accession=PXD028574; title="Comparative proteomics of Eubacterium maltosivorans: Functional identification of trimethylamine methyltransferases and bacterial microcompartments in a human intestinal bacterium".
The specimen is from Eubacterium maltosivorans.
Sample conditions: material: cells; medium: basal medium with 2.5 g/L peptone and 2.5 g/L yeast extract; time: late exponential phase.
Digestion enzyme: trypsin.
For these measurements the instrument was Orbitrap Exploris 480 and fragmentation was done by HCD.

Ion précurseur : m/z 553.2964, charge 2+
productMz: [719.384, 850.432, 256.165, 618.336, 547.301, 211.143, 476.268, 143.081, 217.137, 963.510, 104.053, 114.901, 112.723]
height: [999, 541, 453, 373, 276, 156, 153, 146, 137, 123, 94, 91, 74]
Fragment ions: 476.268 (y4); 547.301 (y5 +A); 618.336 (y6 +A); 719.384 (y7 +T); 850.432 (y8 +M); 963.510 (y9 +L); 143.081 (b2 +AA); 256.165 (b3 +L); 104.053 (immonium M)
Peptide call: AALMTAAIMRG (almost certain)
Modifications: none
Chemical formula: C46H84N14O13S2
Precursor mass error: -0.1 ppm
Measured neutral mass: 1104.578 Da